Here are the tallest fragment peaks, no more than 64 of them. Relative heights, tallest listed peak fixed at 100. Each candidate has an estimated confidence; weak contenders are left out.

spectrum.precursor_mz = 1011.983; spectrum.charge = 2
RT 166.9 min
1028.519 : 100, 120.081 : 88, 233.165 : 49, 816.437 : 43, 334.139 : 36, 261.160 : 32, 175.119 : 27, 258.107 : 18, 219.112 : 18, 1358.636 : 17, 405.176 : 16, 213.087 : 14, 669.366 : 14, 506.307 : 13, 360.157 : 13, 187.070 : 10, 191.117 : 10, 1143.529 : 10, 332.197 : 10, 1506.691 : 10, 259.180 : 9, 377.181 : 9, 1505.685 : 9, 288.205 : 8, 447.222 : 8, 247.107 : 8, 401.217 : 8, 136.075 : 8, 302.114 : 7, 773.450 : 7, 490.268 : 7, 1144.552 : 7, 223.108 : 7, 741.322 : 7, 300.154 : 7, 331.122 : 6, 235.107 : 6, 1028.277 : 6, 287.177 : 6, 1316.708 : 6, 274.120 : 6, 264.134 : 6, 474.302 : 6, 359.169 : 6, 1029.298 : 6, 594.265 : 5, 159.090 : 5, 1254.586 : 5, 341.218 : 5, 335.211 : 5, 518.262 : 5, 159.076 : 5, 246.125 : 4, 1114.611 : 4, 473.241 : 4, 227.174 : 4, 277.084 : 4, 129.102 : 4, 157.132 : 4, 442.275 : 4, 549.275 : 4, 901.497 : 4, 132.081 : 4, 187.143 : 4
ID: LFADAFSQDPDFYAFIR [99%]
Cleavages seen: 12 of 16
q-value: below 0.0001
Residues whose order the peaks leave open: L1-F2, S7-Q8, P10-D11, A14-F15
Annotated peaks:
1028.519 : 100 y8, 120.081 : 88 immonium F, 233.165 : 49 a2, 816.437 : 43 y6, 334.139 : 36 int FAD, 261.160 : 32 b2, 175.119 : 27 y1, 258.107 : 18 int ADA, 219.112 : 18 int FA, 1358.636 : 17 y11, 405.176 : 16 int FADA, 213.087 : 14 int DP, 669.366 : 14 y5, 506.307 : 13 y4, 360.157 : 13 int PDF, 187.070 : 10 int AD, 191.117 : 10 int FA-CO, 1143.529 : 10 y9, 332.197 : 10 b3, 1506.691 : 10 y12 iso1, 259.180 : 9 unassigned, 377.181 : 9 unassigned, 1505.685 : 9 y12, 288.205 : 8 y2, 447.222 : 8 b4, 247.107 : 8 unassigned, 401.217 : 8 unassigned, 136.075 : 8 immonium Y, 302.114 : 7 unassigned, 773.450 : 7 unassigned, 490.268 : 7 a5, 1144.552 : 7 unassigned, 223.108 : 7 unassigned, 741.322 : 7 int PDFYAF, 300.154 : 7 unassigned, 331.122 : 6 int SQD, 235.107 : 6 int FS, 1028.277 : 6 unassigned, 287.177 : 6 unassigned, 1316.708 : 6 unassigned, 274.120 : 6 unassigned, 264.134 : 6 unassigned, 474.302 : 6 unassigned, 359.169 : 6 unassigned, 1029.298 : 6 unassigned, 594.265 : 5 unassigned, 159.090 : 5 unassigned, 1254.586 : 5 y10-NH3, 341.218 : 5 unassigned, 335.211 : 5 unassigned, 518.262 : 5 b5, 159.076 : 5 int AD-CO, 246.125 : 4 unassigned, 1114.611 : 4 unassigned, 473.241 : 4 unassigned, 227.174 : 4 unassigned, 277.084 : 4 unassigned, 129.102 : 4 unassigned, 157.132 : 4 unassigned, 442.275 : 4 unassigned, 549.275 : 4 unassigned, 901.497 : 4 unassigned, 132.081 : 4 unassigned, 187.143 : 4 unassigned

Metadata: Organisms in this study: Candida albicans and Proteus mirabilis HI4320. Sample details: strain: HI4320; medium: KBM cell culture medium; treatment: none (unconditioned medium); time: 5 h. The digestion used trypsin. Run on Q Exactive HF.